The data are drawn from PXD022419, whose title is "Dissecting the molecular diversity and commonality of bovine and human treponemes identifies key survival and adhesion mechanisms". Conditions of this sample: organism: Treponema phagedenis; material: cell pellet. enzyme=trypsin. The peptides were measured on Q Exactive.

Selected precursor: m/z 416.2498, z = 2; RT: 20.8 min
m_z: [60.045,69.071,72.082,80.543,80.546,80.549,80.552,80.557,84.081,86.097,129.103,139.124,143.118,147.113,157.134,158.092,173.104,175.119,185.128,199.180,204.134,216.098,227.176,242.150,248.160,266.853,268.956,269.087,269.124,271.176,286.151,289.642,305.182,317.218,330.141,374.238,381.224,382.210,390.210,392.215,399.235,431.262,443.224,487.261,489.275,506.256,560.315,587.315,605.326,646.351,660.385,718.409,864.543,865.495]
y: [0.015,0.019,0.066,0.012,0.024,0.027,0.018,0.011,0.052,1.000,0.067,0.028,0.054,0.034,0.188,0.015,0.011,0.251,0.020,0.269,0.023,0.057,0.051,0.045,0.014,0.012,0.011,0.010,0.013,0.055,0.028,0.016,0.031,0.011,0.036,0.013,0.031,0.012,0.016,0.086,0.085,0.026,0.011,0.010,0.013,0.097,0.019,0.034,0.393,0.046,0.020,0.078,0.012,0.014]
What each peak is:
imm(L/I) 86.097
y6 605.326
a2 199.180
y5 506.256
y4 392.215
y7 718.409
y1-H2O 129.103
imm(V) 72.082
imm(K-NH3) 84.081
b2 227.176
y1 147.113
y6-H2O 587.315
y3 305.182
imm(S) 60.045
y2 248.160
Proposed peptides: {"IIVNSGTK": "99%"}
PTMs: none | Theoretical neutral mass: 830.4862 Da | Error: -1.3 ppm | Share of listed intensity explained: 63% | Cleavages seen: 7 of 7 | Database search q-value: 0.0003 | Order taken from the database: none